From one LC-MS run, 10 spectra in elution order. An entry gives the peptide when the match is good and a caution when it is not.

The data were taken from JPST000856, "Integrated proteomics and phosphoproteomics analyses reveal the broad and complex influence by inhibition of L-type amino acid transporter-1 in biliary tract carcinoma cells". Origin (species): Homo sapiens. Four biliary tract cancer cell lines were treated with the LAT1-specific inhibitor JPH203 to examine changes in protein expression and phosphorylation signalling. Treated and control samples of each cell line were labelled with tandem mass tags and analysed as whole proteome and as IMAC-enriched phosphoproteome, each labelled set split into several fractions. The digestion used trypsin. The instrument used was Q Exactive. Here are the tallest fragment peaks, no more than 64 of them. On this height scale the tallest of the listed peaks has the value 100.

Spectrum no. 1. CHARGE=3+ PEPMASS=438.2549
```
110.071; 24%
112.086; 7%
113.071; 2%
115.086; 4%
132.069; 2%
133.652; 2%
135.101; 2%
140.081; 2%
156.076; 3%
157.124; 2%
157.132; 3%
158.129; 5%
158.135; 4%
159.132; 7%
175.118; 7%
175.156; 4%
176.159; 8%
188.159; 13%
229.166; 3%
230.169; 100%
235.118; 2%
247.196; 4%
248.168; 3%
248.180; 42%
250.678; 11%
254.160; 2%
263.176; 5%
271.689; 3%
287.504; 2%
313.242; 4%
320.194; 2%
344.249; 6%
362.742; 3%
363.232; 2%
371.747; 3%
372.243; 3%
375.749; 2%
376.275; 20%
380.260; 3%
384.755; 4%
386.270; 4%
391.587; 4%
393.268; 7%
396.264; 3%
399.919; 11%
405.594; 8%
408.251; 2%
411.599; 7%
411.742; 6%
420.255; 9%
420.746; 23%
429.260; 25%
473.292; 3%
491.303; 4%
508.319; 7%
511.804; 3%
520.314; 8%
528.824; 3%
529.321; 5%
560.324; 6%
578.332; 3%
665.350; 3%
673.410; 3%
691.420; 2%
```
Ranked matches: unassigned

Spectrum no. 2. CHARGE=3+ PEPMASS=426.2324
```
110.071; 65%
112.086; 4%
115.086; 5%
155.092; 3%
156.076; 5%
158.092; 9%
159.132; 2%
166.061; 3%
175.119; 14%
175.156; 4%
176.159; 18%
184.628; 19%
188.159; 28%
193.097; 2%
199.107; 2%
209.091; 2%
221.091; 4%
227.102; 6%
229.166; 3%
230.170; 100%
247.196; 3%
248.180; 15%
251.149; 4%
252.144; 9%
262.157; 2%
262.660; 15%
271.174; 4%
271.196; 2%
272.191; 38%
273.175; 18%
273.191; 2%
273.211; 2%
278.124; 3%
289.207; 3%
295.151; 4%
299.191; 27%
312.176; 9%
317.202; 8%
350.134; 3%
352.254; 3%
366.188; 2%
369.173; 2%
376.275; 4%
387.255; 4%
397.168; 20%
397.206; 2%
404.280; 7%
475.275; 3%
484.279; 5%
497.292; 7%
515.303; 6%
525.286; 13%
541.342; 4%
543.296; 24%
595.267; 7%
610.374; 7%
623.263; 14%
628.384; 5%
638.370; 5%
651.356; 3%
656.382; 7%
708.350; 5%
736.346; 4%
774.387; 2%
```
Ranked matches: not identified

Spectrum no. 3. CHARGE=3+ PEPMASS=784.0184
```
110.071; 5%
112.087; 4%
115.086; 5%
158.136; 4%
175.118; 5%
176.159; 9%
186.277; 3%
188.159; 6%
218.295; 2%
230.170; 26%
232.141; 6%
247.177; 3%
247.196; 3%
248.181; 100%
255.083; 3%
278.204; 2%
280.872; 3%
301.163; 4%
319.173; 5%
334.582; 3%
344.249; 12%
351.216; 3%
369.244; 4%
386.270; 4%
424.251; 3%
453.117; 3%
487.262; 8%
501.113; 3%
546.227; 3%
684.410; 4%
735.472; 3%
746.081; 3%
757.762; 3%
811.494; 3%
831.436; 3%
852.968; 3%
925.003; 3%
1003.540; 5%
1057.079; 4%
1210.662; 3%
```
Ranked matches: unknown

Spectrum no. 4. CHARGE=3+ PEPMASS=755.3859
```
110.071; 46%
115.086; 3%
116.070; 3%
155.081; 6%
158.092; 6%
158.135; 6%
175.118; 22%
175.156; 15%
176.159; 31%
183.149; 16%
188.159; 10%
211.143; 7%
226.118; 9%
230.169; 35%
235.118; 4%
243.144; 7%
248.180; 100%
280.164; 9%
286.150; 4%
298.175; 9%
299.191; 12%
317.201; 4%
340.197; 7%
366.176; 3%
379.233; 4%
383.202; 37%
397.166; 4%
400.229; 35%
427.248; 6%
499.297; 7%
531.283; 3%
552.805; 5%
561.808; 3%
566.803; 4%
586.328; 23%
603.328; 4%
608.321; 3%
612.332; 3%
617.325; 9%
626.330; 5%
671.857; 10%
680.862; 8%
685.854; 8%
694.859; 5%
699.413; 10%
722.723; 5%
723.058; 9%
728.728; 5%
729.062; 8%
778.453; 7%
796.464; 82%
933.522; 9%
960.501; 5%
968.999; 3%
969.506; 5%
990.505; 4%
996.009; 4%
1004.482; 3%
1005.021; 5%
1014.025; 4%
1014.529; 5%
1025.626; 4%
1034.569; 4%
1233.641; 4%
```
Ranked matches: no peptide assigned

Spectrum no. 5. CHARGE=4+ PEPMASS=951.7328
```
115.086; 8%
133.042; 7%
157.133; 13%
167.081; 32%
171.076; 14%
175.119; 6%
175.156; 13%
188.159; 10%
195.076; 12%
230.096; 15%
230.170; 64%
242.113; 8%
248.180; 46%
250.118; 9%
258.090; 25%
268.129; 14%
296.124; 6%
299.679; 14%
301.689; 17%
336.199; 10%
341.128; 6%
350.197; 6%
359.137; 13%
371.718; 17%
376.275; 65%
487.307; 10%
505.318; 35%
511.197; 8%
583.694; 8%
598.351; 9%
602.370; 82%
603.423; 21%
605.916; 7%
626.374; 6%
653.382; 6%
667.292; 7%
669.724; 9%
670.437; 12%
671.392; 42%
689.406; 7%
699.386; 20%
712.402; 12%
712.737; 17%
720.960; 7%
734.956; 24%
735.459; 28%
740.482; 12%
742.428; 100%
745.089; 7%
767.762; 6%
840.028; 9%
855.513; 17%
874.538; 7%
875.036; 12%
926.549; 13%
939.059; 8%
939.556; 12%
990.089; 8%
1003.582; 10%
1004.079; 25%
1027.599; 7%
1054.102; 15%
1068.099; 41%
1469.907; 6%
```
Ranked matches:
1) [TMT6plex]-ANDLVQLAIS[Phospho]VT[Phospho]EEMLPIHQDELLAHTGK[TMT6plex] - 0.30
Peak identities:
```
115.086; 8% none
133.042; 7% none
157.133; 13% none
167.081; 32% none
171.076; 14% none
175.119; 6% none
175.156; 13% none
188.159; 10% none
195.076; 12% none
230.096; 15% none
230.170; 64% none
242.113; 8% none
248.180; 46% none
250.118; 9% none
258.090; 25% none
268.129; 14% none
296.124; 6% none
299.679; 14% none
301.689; 17% none
336.199; 10% y4(2+)
341.128; 6% none
350.197; 6% none
359.137; 13% none
371.718; 17% y5(2+)
376.275; 65% y1
487.307; 10% none
505.318; 35% none
511.197; 8% none
583.694; 8% none
598.351; 9% none
602.370; 82% none
603.423; 21% none
605.916; 7% none
626.374; 6% none
653.382; 6% y4-H2O
667.292; 7% none
669.724; 9% none
670.437; 12% none
671.392; 42% y4
689.406; 7% none
699.386; 20% none
712.402; 12% none
712.737; 17% none
720.960; 7% none
734.956; 24% none
735.459; 28% none
740.482; 12% none
742.428; 100% b5
745.089; 7% none
767.762; 6% none
840.028; 9% none
855.513; 17% y6
874.538; 7% none
875.036; 12% none
926.549; 13% none
939.059; 8% none
939.556; 12% none
990.089; 8% none
1003.582; 10% none
1004.079; 25% none
1027.599; 7% none
1054.102; 15% none
1068.099; 41% none
1469.907; 6% none
```

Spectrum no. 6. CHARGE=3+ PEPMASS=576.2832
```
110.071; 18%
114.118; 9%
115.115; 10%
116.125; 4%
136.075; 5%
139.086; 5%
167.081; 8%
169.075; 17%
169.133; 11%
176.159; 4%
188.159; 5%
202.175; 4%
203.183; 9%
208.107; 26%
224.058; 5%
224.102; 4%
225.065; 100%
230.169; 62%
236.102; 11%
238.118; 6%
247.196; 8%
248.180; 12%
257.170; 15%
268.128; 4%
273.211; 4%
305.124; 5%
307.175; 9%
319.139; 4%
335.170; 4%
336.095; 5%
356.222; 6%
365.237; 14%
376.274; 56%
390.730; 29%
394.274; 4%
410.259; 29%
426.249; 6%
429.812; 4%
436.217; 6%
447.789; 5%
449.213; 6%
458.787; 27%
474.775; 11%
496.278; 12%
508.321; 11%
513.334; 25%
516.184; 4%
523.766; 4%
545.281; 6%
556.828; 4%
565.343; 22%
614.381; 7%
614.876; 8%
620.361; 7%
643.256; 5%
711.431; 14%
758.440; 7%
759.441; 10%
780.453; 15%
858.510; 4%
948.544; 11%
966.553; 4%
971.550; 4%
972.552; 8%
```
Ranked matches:
1) [TMT6plex]-LEDDS[Phospho]FPTHK[TMT6plex] - 0.30
Peak identities:
```
110.071; 18% imm(H)
114.118; 9% none
115.115; 10% none
116.125; 4% none
136.075; 5% none
139.086; 5% none
167.081; 8% none
169.075; 17% none
169.133; 11% none
176.159; 4% none
188.159; 5% none
202.175; 4% none
203.183; 9% none
208.107; 26% none
224.058; 5% none
224.102; 4% none
225.065; 100% none
230.169; 62% tag ion
236.102; 11% none
238.118; 6% none
247.196; 8% none
248.180; 12% none
257.170; 15% y2(2+)
268.128; 4% none
273.211; 4% none
305.124; 5% none
307.175; 9% none
319.139; 4% none
335.170; 4% none
336.095; 5% none
356.222; 6% y4(2+)
365.237; 14% none
376.274; 56% y1
390.730; 29% none
394.274; 4% none
410.259; 29% none
426.249; 6% none
429.812; 4% none
436.217; 6% none
447.789; 5% none
449.213; 6% none
458.787; 27% none
474.775; 11% none
496.278; 12% none
508.321; 11% none
513.334; 25% y2
516.184; 4% none
523.766; 4% none
545.281; 6% none
556.828; 4% none
565.343; 22% none
614.381; 7% y3
614.876; 8% none
620.361; 7% none
643.256; 5% none
711.431; 14% y4
758.440; 7% none
759.441; 10% none
780.453; 15% none
858.510; 4% y5
948.544; 11% none
966.553; 4% none
971.550; 4% none
972.552; 8% none
```

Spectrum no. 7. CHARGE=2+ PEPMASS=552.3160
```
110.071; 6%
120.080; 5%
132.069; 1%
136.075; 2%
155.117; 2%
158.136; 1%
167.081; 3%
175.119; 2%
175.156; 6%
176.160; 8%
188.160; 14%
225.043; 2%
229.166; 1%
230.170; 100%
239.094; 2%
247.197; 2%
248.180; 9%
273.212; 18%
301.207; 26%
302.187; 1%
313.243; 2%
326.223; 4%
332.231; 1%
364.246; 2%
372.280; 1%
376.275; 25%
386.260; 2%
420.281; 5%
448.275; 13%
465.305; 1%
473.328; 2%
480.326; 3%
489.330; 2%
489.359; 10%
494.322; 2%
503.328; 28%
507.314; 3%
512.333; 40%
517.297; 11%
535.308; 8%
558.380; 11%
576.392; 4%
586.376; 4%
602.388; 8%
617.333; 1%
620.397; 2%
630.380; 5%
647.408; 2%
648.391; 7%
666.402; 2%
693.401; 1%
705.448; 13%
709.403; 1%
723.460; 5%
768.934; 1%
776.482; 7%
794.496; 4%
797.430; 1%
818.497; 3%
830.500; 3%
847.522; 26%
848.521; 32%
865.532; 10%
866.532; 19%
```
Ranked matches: none found

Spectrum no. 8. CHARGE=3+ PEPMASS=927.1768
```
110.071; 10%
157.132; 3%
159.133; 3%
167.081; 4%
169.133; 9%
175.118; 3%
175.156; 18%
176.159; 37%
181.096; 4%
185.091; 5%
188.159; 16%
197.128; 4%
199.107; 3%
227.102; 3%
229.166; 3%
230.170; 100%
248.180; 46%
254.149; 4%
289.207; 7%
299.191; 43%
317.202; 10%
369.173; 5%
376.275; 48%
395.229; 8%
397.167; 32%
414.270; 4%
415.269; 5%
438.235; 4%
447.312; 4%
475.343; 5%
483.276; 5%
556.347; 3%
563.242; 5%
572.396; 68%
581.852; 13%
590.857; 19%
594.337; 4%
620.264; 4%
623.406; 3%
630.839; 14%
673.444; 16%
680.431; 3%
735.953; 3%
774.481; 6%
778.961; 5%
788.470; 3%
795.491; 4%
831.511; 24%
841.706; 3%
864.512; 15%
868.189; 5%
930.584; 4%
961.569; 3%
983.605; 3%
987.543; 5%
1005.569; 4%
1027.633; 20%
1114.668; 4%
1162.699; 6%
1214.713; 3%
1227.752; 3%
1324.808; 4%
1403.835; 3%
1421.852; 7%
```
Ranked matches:
1) [TMT6plex]-S[Phospho]PSGPVK[TMT6plex]S[Phospho]PPLSPVGTTPVK[TMT6plex] - 0.90
2) [TMT6plex]-S[Phospho]PS[Phospho]GPVK[TMT6plex]SPPLSPVGTTPVK[TMT6plex] - 0.05
These differ only in where the modification sits.
Precursor error: +5.2 ppm | Bond coverage: 12 of 19 | Source protein: Ashwin (C2orf49, Q9BVC5)
Peak identities (best match):
```
110.071; 10% none
157.132; 3% none
159.133; 3% none
167.081; 4% none
169.133; 9% none
175.118; 3% none
175.156; 18% none
176.159; 37% none
181.096; 4% none
185.091; 5% none
188.159; 16% none
197.128; 4% none
199.107; 3% none
227.102; 3% none
229.166; 3% none
230.170; 100% tag ion
248.180; 46% none
254.149; 4% internal GPV
289.207; 7% none
299.191; 43% none
317.202; 10% none
369.173; 5% a1
376.275; 48% y1
395.229; 8% internal PPLS
397.167; 32% b1
414.270; 4% none
415.269; 5% none
438.235; 4% internal PSGPV
447.312; 4% none
475.343; 5% y2
483.276; 5% b3-H3PO4
556.347; 3% none
563.242; 5% b3-H2O
572.396; 68% y3
581.852; 13% none
590.857; 19% none
594.337; 4% none
620.264; 4% b4-H2O
623.406; 3% none
630.839; 14% b8-H3PO4(2+)
673.444; 16% y4
680.431; 3% none
735.953; 3% none
774.481; 6% none
778.961; 5% none
788.470; 3% none
795.491; 4% internal PSGPVK[TMT6plex]
831.511; 24% y6
841.706; 3% none
864.512; 15% none
868.189; 5% none
930.584; 4% y7
961.569; 3% none
983.605; 3% none
987.543; 5% none
1005.569; 4% none
1027.633; 20% y8
1114.668; 4% y9
1162.699; 6% none
1214.713; 3% none
1227.752; 3% y10
1324.808; 4% y11
1403.835; 3% y12-H2O
1421.852; 7% y12
```

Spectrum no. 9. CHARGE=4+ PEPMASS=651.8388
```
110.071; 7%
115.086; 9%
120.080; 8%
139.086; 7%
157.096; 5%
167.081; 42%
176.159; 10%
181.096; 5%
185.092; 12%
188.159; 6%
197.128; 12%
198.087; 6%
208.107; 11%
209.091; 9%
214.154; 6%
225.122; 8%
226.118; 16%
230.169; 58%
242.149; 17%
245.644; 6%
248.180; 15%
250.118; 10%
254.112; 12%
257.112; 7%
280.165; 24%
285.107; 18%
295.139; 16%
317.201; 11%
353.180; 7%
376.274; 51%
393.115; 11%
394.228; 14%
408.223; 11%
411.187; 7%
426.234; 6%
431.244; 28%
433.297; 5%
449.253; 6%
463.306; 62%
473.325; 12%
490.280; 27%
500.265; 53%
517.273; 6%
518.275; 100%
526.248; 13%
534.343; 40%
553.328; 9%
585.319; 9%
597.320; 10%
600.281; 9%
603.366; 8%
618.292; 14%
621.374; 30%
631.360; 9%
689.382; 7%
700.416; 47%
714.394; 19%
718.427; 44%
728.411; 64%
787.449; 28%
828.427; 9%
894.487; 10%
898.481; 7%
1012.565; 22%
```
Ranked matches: no confident match

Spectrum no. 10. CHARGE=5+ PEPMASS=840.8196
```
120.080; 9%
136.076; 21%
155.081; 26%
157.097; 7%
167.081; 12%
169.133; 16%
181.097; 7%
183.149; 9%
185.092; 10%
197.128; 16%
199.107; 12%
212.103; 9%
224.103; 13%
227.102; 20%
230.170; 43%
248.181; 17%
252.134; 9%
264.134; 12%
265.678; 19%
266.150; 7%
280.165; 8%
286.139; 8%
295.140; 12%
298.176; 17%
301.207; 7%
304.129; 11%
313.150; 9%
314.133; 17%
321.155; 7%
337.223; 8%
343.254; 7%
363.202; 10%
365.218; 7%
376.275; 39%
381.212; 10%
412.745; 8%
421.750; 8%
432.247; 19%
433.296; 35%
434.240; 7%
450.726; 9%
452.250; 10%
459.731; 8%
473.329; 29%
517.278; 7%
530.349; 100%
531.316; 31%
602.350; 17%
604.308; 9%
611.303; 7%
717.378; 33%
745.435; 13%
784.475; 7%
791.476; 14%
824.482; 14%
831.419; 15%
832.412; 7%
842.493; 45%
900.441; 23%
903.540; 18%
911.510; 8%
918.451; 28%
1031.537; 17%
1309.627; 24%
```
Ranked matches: none found